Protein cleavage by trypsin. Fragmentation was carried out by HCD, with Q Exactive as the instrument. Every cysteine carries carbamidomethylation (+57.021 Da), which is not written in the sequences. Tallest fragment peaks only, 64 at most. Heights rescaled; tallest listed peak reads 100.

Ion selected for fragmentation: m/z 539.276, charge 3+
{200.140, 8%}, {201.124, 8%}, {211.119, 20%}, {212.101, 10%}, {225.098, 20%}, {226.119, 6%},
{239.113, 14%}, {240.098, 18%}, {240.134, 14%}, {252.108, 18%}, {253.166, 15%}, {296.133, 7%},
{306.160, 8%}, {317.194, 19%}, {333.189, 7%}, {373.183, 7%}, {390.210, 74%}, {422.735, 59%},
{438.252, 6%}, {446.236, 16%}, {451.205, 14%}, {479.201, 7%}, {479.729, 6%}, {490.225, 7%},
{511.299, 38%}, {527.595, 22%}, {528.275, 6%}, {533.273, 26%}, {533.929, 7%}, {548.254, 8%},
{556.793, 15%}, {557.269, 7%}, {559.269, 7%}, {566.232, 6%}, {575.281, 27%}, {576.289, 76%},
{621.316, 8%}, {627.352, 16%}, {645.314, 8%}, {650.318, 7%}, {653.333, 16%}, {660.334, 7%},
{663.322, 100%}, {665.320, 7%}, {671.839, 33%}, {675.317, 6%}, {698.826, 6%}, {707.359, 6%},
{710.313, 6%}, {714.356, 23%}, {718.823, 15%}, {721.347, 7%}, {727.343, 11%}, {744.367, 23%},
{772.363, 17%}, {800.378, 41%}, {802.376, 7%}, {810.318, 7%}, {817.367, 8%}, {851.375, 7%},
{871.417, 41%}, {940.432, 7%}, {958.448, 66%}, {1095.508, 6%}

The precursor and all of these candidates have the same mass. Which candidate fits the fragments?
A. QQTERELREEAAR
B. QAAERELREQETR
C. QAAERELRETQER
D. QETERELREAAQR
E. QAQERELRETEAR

Answer: A (QQTERELREEAAR).

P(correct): 99%
Ion assignments: 317.19 y3, 446.24 y4, 575.28 y5, 422.74 y7^2+, 772.36 b6, 650.32 b10^2+, 721.35 b12^2+, 557.27 y5-H2O, 714.36 y6-NH3, 556.79 y9-NH3^2+, 621.32 y10-NH3^2+, 671.84 y11-NH3^2+, 239.11 b2-H2O, 240.10 b2-NH3, 744.37 a6, 533.27 parent-H2O^3+, 528.28 EREL internal
Probably co-isolated: LSGM[Oxidation]NHSAHSWGTGR [z=3] - 201.12 b2, 333.19 y3, 390.21 y4, 576.29 y5, 663.32 y6, 800.38 y7, 871.42 y8, 958.45 y9, 1095.51 y10